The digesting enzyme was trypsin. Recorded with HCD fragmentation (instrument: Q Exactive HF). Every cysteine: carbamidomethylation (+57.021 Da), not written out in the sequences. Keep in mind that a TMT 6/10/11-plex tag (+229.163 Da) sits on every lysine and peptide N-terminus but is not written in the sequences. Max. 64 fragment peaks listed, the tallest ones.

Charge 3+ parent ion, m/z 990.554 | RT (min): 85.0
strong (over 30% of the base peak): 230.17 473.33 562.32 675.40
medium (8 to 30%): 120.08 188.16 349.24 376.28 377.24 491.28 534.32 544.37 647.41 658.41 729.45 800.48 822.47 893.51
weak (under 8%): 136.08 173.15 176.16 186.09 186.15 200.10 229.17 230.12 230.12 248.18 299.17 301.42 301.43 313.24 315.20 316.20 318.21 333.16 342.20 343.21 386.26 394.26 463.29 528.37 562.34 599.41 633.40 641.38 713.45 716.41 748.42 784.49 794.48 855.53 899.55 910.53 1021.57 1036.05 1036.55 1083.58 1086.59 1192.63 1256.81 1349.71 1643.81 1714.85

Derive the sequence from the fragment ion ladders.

Since the precursor at m/z 990.554 has charge 3+, its neutral mass is 2968.640 Da.

y ions read from the C-terminal end; the starting point is water plus a proton (19.018):
y1 376.28: +357.26 = K(+229.16)
y2 473.33: +97.05 = P
y3 544.37: +71.04 = A
y4 658.41: +114.04 = N
y5 729.45: +71.04 = A
y6 800.48: +71.03 = A
y7 899.55: +99.07 = V
y8 1256.81: +357.26 = K(+229.16)
Going from the last y ion to the whole peptide (MH+): 1712.84 = an unassigned stretch

b series, N-terminal end first, starting from the mass of a proton (1.007):
b1 377.24: +376.23 = F with the terminal +229.16
b2 491.28: +114.04 = N
b3 562.32: +71.04 = A
b4 675.40: +113.08 = L/I
b5 822.47: +147.07 = F
b6 893.51: +71.04 = A
b7 1021.57: +128.06 = Q
b9 1192.63: +171.06 = tentatively G + N, order unknown

Across the two ladders, b 1192.63 to the complement of y 1256.81: 521.21 = an unassigned stretch

Partial sequence: FNALFAQ[171.06][521.21]KVAANAPK. Leu and Ile weigh the same, so both are written L.

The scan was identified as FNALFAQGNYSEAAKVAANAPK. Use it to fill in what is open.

Gap 171.06 -> GN (171.064)
Gap 521.21 -> YSEAA (521.212)
The peptide's calculated mass is 2968.638 Da.

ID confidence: 0.99
Fragment assignments: 120.08 F immonium; 136.08 Y immonium; 186.09 int NA; 200.10 int AQ; 230.17 whole tag; 299.17 int NAL; 349.24 a1; 376.28 y1; 377.24 b1; 463.29 a2; 473.33 y2; 491.28 b2; 528.37 int AKV; 534.32 a3; 544.37 y3; 562.32 b3; 599.41 int AAKV; 641.38 y4-NH3; 647.41 a4; 658.41 y4; 675.40 b4; 729.45 y5; 794.48 a5; 800.48 y6; 822.47 b5; 893.51 b6; 899.55 y7; 1021.57 b7; 1036.05 b15++; 1036.55 b15++ iso1; 1192.63 b9; 1256.81 y8